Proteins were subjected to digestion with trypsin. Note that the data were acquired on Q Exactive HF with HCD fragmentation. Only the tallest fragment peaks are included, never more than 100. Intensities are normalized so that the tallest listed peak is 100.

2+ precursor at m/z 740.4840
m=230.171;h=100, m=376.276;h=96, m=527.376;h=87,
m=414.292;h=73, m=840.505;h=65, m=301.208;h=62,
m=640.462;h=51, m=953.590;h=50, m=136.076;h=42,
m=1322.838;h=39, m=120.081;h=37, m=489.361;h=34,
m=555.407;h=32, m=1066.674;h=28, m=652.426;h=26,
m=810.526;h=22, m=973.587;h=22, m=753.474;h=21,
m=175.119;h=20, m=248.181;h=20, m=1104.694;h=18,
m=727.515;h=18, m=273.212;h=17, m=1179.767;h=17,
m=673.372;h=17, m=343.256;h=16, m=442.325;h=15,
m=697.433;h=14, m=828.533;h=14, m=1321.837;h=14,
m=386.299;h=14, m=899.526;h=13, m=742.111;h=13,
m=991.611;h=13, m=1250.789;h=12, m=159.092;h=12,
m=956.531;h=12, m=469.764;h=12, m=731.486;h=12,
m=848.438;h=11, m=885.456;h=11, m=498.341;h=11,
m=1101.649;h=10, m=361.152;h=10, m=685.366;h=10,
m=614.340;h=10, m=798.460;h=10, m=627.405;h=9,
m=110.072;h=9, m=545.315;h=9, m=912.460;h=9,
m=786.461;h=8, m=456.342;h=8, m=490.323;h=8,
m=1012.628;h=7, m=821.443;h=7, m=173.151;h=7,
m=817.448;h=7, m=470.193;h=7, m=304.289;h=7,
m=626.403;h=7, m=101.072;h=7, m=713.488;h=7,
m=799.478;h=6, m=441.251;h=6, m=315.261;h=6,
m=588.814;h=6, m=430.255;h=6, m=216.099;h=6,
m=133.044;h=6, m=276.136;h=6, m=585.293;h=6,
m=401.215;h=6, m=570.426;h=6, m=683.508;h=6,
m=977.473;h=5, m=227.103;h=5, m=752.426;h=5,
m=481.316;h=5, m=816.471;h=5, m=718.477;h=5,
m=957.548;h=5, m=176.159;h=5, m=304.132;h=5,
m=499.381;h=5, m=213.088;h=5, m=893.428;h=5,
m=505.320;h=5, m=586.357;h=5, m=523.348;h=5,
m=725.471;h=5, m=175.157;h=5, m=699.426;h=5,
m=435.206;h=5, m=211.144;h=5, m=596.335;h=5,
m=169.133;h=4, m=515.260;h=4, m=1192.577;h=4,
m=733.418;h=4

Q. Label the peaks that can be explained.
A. 376.28 -> y1 | 489.36 -> y2 | 652.43 -> y3 | 753.47 -> y4 | 840.51 -> y5 | 953.59 -> y6 | 1066.67 -> y7 | 1179.77 -> y8 | 301.21 -> b1 | 414.29 -> b2 | 527.38 -> b3 | 640.46 -> b4 | 991.61 -> b7 | 1104.69 -> b8 | 810.53 -> b6-H2O | 973.59 -> b7-H2O | 273.21 -> a1 | 386.30 -> a2 | 499.38 -> a3 | 136.08 -> immonium Y | 230.17 -> tag ion

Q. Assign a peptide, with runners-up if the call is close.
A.
#1 [TMT6plex]-ALLLSTYIK[TMT6plex] (prob. 99%)

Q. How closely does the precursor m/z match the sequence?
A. We calculate m/z 740.4812, so the error is +3.8 ppm.

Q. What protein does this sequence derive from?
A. AP-2 complex subunit alpha-2 (Ap2a2, P18484), residues 538 to 546 (not unique: other genes encoding it, 1).

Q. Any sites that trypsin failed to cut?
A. No missed cleavages.

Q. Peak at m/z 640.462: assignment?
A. The annotation at m/z 640.462 is b4, which stands for the first 4 residues (ALLL), charge 1+.